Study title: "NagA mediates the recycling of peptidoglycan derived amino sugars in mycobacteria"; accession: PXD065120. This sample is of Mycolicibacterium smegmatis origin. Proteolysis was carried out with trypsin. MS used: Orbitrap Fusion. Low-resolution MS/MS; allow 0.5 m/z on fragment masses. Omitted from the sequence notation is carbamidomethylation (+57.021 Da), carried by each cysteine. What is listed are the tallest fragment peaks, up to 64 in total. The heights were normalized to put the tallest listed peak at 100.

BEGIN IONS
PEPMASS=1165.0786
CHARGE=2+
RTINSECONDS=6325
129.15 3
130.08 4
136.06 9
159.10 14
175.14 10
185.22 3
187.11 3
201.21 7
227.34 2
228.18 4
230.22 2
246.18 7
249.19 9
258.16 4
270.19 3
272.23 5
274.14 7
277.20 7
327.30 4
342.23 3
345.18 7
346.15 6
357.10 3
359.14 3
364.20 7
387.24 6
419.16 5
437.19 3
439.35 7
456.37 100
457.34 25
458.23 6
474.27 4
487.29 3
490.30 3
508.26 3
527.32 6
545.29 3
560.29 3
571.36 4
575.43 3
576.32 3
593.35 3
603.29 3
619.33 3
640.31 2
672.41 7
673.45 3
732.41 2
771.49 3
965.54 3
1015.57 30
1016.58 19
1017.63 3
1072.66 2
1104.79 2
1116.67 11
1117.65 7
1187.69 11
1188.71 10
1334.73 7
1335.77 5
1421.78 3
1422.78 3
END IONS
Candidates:
1. LYSWAEASSFATPFVTDPALR | near certain
Modified residues: none | Elemental formula: C109H157N25O32 | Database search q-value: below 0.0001 | Protein match: Phosphoserine aminotransferase (serC, A0R429) | Residues: 282-302 | Species: Mycolicibacterium smegmatis | Precursor neutral mass: 2328.143 Da | Order not shown by the fragments: L1-Y2, W4-S8, P13-F14, A19-L20
What each peak is: y4+ (456.37); y9+ (1015.57); y4+ iso1 (457.34); y9+ iso1 (1016.58); immonium W (159.10); y11+ (1187.69); y10+ (1116.67); y11+ iso1 (1188.71); y1+ (175.14); immonium Y (136.06); a2+ (249.19); y10+ iso1 (1117.65); y4-NH3+ (439.35); b2+ (277.20); y12+ (1334.73); y6+ (672.41); b3+ (364.20); y12+ iso1 (1335.77); y5+ (571.36); b5-H2O+ (603.29); y7+ (771.49); y3+ (359.14); y3-NH3+ (342.23); y6+ iso1 (673.45); y2-H2O+ (270.19); a5+ (593.35); y13+ (1421.78); b6-H2O+ (732.41)